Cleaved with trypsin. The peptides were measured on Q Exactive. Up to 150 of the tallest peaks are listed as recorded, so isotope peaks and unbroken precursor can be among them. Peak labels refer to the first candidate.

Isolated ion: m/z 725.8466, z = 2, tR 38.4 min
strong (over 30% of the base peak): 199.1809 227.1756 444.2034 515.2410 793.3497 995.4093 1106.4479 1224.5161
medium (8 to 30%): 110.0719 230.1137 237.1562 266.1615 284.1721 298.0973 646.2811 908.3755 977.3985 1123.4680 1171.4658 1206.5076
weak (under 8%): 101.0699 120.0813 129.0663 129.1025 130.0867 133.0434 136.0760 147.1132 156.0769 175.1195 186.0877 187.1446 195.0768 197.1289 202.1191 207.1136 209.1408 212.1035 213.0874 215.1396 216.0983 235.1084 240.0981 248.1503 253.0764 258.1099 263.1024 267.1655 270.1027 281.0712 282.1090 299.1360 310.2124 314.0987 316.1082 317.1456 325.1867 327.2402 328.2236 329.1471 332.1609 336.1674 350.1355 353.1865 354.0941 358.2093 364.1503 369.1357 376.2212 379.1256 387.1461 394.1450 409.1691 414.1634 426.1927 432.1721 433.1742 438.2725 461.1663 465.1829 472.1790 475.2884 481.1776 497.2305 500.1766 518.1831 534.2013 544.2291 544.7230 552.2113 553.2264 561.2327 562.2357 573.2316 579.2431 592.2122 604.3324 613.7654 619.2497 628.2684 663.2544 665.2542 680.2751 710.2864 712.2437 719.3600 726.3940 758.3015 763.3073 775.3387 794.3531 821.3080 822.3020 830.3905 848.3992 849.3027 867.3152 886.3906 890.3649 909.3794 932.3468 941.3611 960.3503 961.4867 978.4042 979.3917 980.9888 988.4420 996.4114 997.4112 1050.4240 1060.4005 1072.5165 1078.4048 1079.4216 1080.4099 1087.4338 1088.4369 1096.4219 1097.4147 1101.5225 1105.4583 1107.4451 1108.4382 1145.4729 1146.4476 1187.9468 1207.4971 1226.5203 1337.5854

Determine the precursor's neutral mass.
1449.679 Da, the result of (m/z minus 1.00728) times 2.

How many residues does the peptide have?
Its length is 12 residues.

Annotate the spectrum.
147.1132 = y1 +K, 284.1721 = y2 +H, 444.2034 = y3 +C[+57.0215], 515.2410 = y4 +A, 646.2811 = y5 +M, 793.3497 = y6 +F, 908.3755 = y7 +D, 995.4093 = y8 +S, 1123.4680 = y9 +Q, 1224.5161 = y10 +T, 227.1756 = b2 +LI, 328.2236 = b3 +T, 129.1025 = y1-H2O, 130.0867 = y1-NH3, 266.1615 = y2-H2O, 426.1927 = y3-H2O, 497.2305 = y4-H2O, 890.3649 = y7-H2O, 977.3985 = y8-H2O, 1105.4583 = y9-H2O, 1106.4479 = y9-NH3, 553.2264 = y9-H2O²⁺, 1206.5076 = y10-H2O, 310.2124 = b3-H2O, 438.2725 = b4-H2O, 199.1809 = a2, 187.1446 = IT-CO internal, 197.1289 = IT-H2O internal, 202.1191 = TQ-CO internal, 212.1035 = TQ-H2O internal, 215.1396 = IT internal, 216.0983 = QS internal, 230.1137 = TQ internal, 235.1084 = DF-CO internal, 263.1024 = DF internal, 270.1027 = C[+57.0215]H-CO internal, 298.0973 = C[+57.0215]H internal, 299.1360 = TQS-H2O internal, 317.1456 = TQS internal, 350.1355 = SDF internal, 369.1357 = AC[+57.0215]H internal, 394.1450 = DFM internal, 432.1721 = TQSD internal, 465.1829 = DFMA internal, 481.1776 = SDFM internal, 500.1766 = MAC[+57.0215]H internal, 101.0699 = imm Q, 110.0719 = imm H, 120.0813 = imm F, 133.0434 = imm C(cam), 267.1655 = y2-H2O iso1, 433.1742 = TQSD internal iso1, 794.3531 = y6 iso1, 909.3794 = y7 iso1, 978.4042 = y8-H2O iso1, 996.4114 = y8 iso1, 1107.4451 = y9-NH3 iso1

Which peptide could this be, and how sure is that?
LITQSDFMAC[+57.0215]HK
Match probability: 99%
Other possibilities: n/a

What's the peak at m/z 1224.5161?
The ion observed at m/z 1224.5161 is y10. It represents the last 10 residues (TQSDFMACHK), charge 1+.

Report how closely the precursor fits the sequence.
We calculate m/z 725.8445, so the error is +2.9 ppm.